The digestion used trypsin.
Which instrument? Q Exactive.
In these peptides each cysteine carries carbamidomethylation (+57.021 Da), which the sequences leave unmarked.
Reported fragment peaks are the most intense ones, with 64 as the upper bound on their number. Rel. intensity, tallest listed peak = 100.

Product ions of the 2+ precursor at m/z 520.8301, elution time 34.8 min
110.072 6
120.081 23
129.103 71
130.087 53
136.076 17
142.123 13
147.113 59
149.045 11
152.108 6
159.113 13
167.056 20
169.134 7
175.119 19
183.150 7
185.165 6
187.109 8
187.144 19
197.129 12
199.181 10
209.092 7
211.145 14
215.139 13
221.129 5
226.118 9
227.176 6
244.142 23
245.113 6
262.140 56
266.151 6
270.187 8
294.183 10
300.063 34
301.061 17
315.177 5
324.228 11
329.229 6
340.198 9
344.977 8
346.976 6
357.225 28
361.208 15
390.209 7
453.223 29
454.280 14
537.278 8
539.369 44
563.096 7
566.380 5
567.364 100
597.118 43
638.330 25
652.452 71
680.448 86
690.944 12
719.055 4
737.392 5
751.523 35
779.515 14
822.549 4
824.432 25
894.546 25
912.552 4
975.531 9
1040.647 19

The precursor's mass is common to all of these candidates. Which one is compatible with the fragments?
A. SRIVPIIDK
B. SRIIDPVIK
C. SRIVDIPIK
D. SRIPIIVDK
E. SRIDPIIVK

Answer: D
Compare the matched b and y ions: 6 for A, 4 for B, 4 for C, 10 for D and 4 for E.

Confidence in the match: 99%
Peak annotations: 567.36: b5 | 680.45: b6 | 652.45: a6 | 129.10: y1-H2O | 147.11: y1 | 262.14: y2 | 130.09: y1-NH3 | 539.37: a5 | 751.52: a7 | 357.23: b3 | 894.55: b8 | 244.14: b2 | 1040.65: p | 361.21: y3 | 779.52: b7 | 454.28: b4 | 324.23: int IPI | 340.20: b3-NH3 | 329.23: a3 | 245.11: y2-NH3